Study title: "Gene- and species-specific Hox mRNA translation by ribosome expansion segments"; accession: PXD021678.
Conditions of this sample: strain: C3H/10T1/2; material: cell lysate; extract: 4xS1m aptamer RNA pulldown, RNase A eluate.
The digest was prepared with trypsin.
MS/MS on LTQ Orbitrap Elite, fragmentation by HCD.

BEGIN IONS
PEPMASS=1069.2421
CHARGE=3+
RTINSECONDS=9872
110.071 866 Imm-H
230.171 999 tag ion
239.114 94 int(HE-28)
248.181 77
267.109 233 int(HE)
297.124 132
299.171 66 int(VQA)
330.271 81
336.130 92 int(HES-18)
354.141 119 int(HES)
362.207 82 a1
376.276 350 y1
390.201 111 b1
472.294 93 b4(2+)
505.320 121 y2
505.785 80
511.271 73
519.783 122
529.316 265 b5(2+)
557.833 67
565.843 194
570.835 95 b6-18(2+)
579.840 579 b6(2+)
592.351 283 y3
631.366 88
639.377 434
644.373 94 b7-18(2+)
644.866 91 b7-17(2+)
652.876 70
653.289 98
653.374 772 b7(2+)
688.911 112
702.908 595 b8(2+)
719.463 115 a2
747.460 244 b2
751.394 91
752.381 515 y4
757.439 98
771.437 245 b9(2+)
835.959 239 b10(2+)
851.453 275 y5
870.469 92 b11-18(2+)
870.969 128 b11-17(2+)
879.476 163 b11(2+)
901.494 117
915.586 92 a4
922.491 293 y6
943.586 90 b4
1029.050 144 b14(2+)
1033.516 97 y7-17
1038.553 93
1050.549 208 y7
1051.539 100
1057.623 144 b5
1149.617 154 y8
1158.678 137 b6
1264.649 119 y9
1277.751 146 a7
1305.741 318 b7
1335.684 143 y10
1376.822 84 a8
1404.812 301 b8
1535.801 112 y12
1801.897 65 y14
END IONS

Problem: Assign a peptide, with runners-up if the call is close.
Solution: [TMT6plex]-C[Carbamidomethyl]K[TMT6plex]PVNTFVHESLADVQAVC[Carbamidomethyl]SQ[Deamidated]K[TMT6plex], probability 0.99

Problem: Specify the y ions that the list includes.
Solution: y1, y2, y3, y4, y5, y6, y7, y8, y9, y10, y12 and y14.